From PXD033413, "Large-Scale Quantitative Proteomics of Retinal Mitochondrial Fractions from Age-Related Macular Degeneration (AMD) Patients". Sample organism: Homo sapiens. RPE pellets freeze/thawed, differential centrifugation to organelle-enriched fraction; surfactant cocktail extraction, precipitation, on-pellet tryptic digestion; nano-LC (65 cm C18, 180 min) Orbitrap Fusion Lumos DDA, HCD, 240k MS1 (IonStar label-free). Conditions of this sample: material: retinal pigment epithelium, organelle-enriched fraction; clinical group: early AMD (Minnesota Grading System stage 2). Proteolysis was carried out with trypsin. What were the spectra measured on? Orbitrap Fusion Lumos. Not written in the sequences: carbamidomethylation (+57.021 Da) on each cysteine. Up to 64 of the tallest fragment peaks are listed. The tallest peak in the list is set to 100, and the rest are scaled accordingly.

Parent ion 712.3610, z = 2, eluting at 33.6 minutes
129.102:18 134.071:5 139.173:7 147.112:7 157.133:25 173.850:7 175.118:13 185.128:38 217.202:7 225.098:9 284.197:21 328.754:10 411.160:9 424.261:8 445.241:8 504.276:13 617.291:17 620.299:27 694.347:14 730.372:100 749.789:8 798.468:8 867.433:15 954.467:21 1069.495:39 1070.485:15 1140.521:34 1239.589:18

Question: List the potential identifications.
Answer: ALVADSHPESERI
Match probability: 99%

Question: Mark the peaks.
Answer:
- a2, 157.133
- b2, 185.128
- int SH, 225.098
- b3, 284.197
- int ADSH, 411.160
- y4, 504.276
- y11²⁺, 620.299
- b7, 694.347
- y6, 730.372
- y7, 867.433
- y8, 954.467
- y9, 1069.495
- y10, 1140.521
- y11, 1239.589

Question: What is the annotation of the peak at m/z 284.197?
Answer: The annotation at m/z 284.197 is b3, which stands for the first 3 residues (ALV), charge 1+.

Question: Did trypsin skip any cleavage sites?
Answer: The peptide has 1, after R12.